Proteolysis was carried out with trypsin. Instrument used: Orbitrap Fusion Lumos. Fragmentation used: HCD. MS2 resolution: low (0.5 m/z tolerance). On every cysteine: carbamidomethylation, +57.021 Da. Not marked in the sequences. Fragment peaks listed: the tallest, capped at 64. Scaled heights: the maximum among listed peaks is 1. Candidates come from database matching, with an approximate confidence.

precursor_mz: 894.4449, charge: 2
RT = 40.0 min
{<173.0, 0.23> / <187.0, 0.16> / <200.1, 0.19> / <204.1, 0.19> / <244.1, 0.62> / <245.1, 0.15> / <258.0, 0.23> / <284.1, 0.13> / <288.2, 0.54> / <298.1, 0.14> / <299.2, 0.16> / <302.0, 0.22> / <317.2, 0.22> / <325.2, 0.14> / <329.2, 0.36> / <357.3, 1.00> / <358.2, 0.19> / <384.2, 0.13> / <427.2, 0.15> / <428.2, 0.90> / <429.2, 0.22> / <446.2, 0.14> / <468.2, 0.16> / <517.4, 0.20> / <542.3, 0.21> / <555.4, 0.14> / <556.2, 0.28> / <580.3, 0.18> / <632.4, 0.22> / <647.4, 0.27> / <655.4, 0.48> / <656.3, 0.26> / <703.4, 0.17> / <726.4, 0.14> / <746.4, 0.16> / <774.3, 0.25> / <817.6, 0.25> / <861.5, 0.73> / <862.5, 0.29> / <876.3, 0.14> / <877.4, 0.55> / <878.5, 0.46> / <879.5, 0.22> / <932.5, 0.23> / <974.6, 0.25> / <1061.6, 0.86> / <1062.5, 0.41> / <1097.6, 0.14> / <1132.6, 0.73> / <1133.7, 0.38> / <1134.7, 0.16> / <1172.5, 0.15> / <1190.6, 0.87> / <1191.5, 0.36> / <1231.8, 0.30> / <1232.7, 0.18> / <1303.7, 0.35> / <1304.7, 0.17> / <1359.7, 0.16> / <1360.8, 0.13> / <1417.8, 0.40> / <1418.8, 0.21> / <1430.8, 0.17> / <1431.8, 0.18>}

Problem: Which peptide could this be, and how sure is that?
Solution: EAGLNIEEDAVMLDIR
Est. probability: 99%
Next best: none close

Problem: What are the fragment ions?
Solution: 288.2: y2, 647.4: y5, 746.4: y6, 817.6: y7, 932.5: y8, 1061.6: y9, 1190.6: y10, 1303.7: y11, 1417.8: y12, 258.0: b3, 468.2: b5-NH3, 580.3: b6-H2O, 173.0: a2, 1062.5: y9 isotope, 1191.5: y10 isotope, 1304.7: y11 isotope, 1418.8: y12 isotope

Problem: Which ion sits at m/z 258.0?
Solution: The m/z 258.0 peak is b3, meaning the first 3 residues (EAG), charge 1+.

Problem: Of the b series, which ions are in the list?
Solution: b3.